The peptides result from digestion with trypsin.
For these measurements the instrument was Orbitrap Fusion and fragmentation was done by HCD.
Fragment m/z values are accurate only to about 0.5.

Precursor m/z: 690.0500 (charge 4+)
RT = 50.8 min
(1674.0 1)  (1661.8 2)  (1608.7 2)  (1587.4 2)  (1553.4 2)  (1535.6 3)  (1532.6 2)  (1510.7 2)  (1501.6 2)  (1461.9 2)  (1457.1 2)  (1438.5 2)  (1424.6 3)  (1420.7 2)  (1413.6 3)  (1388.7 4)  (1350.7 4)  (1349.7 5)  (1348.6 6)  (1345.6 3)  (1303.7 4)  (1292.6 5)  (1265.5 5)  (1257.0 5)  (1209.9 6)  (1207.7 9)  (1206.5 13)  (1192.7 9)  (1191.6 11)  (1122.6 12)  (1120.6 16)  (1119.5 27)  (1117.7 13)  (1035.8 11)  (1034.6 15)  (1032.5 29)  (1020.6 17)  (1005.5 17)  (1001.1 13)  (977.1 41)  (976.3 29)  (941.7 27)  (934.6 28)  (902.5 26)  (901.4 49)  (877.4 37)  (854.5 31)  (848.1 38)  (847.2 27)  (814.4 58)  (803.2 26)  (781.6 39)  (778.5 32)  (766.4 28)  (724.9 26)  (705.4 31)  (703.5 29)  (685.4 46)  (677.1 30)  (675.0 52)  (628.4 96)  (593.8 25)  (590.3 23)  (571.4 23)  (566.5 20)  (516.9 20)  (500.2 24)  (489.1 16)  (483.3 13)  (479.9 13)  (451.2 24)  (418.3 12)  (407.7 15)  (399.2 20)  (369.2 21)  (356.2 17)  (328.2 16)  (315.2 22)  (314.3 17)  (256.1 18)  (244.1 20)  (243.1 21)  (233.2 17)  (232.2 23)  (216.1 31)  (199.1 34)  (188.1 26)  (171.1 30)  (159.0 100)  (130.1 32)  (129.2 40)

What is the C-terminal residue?
R (arginine).

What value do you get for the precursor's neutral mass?
Applying (m/z − 1.00728) × 4 yields 2756.171 Da.

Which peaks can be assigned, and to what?
| m/z | ion |
|---|---|
| 232.2 | y2 |
| 369.2 | y3 |
| 500.2 | y4 |
| 571.4 | y5 |
| 628.4 | y6 |
| 814.4 | y7 |
| 407.7 | y7^2 |
| 901.4 | y8 |
| 451.2 | y8^2 |
| 1032.5 | y9 |
| 516.9 | y9^2 |
| 1119.5 | y10 |
| 1348.6 | y13 |
| 675.0 | y13^2 |
| 848.1 | y23^3 |
| 877.4 | y24^3 |
| 216.1 | b2 |
| 705.4 | b12^2 |
| 1020.6 | y19-H2O^2 |
| 199.1 | b2-NH3 |
| 1206.5 | b11-NH3 |
| 854.5 | b16-H2O^2 |
| 188.1 | a2 |
| 483.3 | y4-NH3 or b8^2 |
| 724.9 | b13-H2O^2 or y20^3 |
| 159.0 | W immonium |
| 902.5 | y8 M+1 |
| 1120.6 | y10 M+1 |
| 1207.7 | b11-NH3 M+1 |
| 1349.7 | y13 M+1 |

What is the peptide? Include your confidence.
{"QSPWSNHQNSGWGTASMSWGAMHGR": 0.99}

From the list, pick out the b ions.
b2 and b12.

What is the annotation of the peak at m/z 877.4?
m/z 877.4 represents y24^3, namely the last 24 residues (SPWSNHQNSGWGTASMSWGAMHGR), charge 3+.

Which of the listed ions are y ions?
y2, y3, y4, y5, y6, y7, y8, y9, y10, y13, y23 and y24.